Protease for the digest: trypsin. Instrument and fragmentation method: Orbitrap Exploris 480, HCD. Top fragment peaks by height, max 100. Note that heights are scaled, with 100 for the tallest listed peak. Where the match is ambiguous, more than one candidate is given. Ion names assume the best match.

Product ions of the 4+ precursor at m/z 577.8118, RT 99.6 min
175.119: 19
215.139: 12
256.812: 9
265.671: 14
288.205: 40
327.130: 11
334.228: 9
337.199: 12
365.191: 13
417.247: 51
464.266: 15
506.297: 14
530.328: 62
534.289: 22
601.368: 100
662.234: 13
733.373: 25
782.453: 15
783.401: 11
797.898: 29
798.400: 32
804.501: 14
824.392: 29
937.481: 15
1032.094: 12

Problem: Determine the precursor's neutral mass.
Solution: Applying (m/z − 1.00728) × 4 yields 2307.218 Da.

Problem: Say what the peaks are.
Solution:
y1: 175.119
y4^2+: 265.671
y2: 288.205
int(PDN): 327.130
a4: 337.199
b4: 365.191
y3: 417.247
b5: 464.266
y4: 530.328
y5: 601.368
b14^2+: 733.373
b15^2+: 797.898
b15^2+ M+1: 798.400
b8: 804.501
b18-H2O^2+: 937.481

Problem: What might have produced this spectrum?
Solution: GIGHVIKVPDNYGDEIAIELR
Estimated probability: 99%

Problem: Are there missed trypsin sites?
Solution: n = 1; after K7.